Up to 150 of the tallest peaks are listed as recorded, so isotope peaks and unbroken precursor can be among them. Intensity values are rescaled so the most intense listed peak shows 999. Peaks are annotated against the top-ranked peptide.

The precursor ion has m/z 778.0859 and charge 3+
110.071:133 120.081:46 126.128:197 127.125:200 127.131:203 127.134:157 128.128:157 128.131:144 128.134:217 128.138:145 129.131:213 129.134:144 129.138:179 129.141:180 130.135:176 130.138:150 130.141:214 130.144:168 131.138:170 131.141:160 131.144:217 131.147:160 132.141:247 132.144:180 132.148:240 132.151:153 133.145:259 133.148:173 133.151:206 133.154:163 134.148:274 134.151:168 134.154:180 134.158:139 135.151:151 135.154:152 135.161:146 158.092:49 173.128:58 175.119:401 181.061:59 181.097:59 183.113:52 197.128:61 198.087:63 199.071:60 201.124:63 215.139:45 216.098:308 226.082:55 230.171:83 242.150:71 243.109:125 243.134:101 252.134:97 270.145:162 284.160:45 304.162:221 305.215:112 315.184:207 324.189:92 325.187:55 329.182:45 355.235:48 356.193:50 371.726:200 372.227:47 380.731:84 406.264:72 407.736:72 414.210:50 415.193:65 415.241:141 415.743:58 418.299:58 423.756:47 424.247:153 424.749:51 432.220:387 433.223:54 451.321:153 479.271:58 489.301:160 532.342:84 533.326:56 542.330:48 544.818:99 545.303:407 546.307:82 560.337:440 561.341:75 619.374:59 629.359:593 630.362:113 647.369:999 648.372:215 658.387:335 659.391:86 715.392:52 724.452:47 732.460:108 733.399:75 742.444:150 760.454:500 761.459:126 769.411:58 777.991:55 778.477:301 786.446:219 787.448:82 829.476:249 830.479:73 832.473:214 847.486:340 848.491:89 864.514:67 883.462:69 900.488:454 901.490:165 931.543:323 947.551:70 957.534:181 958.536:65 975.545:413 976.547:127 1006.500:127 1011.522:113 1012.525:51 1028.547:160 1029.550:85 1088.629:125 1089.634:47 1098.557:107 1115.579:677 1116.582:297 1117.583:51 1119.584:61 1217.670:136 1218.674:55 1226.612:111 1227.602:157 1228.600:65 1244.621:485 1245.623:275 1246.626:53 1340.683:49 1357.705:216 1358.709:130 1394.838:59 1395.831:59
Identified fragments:
* 175.119 = y1
* 304.162 = y2
* 432.220 = y3
* 545.303 = y4
* 658.387 = y5
* 786.446 = y6
* 900.488 = y7
* 1028.547 = y8
* 1115.579 = y9
* 1244.621 = y10
* 1357.705 = y11
* 489.301 = b2
* 560.337 = b3
* 647.369 = b4
* 760.454 = b5
* 847.486 = b6
* 975.545 = b7
* 1088.629 = b8
* 1217.670 = b9
* 158.092 = y1-NH3
* 414.210 = y3-H2O
* 415.193 = y3-NH3
* 883.462 = y7-NH3
* 1011.522 = y8-NH3
* 1098.557 = y9-NH3
* 1226.612 = y10-H2O
* 1227.602 = y10-NH3
* 1340.683 = y11-NH3
* 542.330 = b3-H2O
* 629.359 = b4-H2O
* 742.444 = b5-H2O
* 829.476 = b6-H2O
* 957.534 = b7-H2O
* 532.342 = a3
* 619.374 = a4
* 732.460 = a5
* 947.551 = a7
* 173.128 = internal SL-CO
* 183.113 = internal SL-H2O
* 198.087 = internal SQ-H2O
* 201.124 = internal SL
* 215.139 = internal LE-CO
* 216.098 = internal SQ
* 242.150 = internal QL
* 243.109 = internal QN
* 243.134 = internal LE
* 329.182 = internal LSQ
* 355.235 = internal QLL
* 356.193 = internal NQL
* 305.215 = whole tag
* 126.128 = reporter
* 127.125 = reporter
* 127.131 = reporter
* 127.134 = reporter
* 128.128 = reporter
* 128.131 = reporter
* 128.134 = reporter
* 128.138 = reporter
* 129.131 = reporter
* 129.134 = reporter
* 129.138 = reporter
* 129.141 = reporter
* 130.135 = reporter
* 130.138 = reporter
* 130.141 = reporter
* 130.144 = reporter
* 131.138 = reporter
* 131.141 = reporter
* 131.144 = reporter
* 131.147 = reporter
* 132.141 = reporter
* 132.144 = reporter
* 132.148 = reporter
* 132.151 = reporter
* 133.145 = reporter
* 133.148 = reporter
* 133.151 = reporter
* 133.154 = reporter
* 134.148 = reporter
* 134.151 = reporter
* 134.154 = reporter
* 134.158 = reporter
* 135.151 = reporter
* 135.154 = reporter
* 135.161 = reporter
* 433.223 = y3 isotope
* 546.307 = y4 isotope
* 561.341 = b3 isotope
* 630.362 = b4-H2O isotope
* 648.372 = b4 isotope
* 659.391 = y5 isotope
* 761.459 = b5 isotope
* 787.448 = y6 isotope
* 830.479 = b6-H2O isotope
* 848.491 = b6 isotope
* 901.490 = y7 isotope
* 958.536 = b7-H2O isotope
* 976.547 = b7 isotope
* 1012.525 = y8-NH3 isotope
* 1029.550 = y8 isotope
* 1089.634 = b8 isotope
* 1116.582 = y9 isotope
* 1117.583 = y9 2nd isotope
* 1218.674 = b9 isotope
* 1228.600 = y10-NH3 isotope
* 1245.623 = y10 isotope
* 1246.626 = y10 2nd isotope
* 1358.709 = y11 isotope
Peptide candidates:
* (tmtpro)-PSASLSQLESQNQLLQER (high)
Molecular formula: C92[13C]7H167N27[15N]2O35 | Theoretical neutral mass: 2331.2355 Da | Cleavages seen: 16 of 17 | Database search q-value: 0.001 | Species: Homo sapiens | Observed mass: 2331.236 Da | Residues whose order the peaks leave open: P1-S2

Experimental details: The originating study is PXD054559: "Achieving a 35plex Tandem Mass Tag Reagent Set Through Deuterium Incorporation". This one is from Homo sapiens. Proteins were subjected to digestion with trypsin. The peptide ions were fragmented by HCD.